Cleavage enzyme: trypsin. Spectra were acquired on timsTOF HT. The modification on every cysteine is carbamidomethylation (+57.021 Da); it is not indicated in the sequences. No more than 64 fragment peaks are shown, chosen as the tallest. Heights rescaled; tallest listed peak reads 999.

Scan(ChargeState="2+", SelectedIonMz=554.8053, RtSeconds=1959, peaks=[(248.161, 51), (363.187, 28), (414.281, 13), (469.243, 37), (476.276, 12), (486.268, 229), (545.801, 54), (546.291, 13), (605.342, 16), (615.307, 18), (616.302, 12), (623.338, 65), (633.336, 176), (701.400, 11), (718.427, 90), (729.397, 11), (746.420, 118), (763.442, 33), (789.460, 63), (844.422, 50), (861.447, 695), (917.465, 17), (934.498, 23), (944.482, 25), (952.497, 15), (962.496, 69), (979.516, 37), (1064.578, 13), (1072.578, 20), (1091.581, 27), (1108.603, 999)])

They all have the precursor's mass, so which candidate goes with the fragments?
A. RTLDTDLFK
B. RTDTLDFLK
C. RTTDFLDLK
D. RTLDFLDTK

D, i.e. RTLDFLDTK. b and y ions matched in the spectrum: 4 for A, 2 for B, 2 for C and 10 for D.

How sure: confident
Marked peaks: 248.161 is y2 | 363.187 is y3 | 469.243 is b4-NH3 | 476.276 is y4 | 486.268 is b4 | 545.801 is parent-H2O++ | 546.291 is parent-NH3++ | 605.342 is a5 | 623.338 is y5 | 633.336 is b5 | 718.427 is a6 | 729.397 is b6-NH3 | 746.420 is b6 | 844.422 is b7-NH3 | 861.447 is b7 | 934.498 is a8 | 944.482 is b8-H2O | 952.497 is y8 | 962.496 is b8 | 1108.603 is parent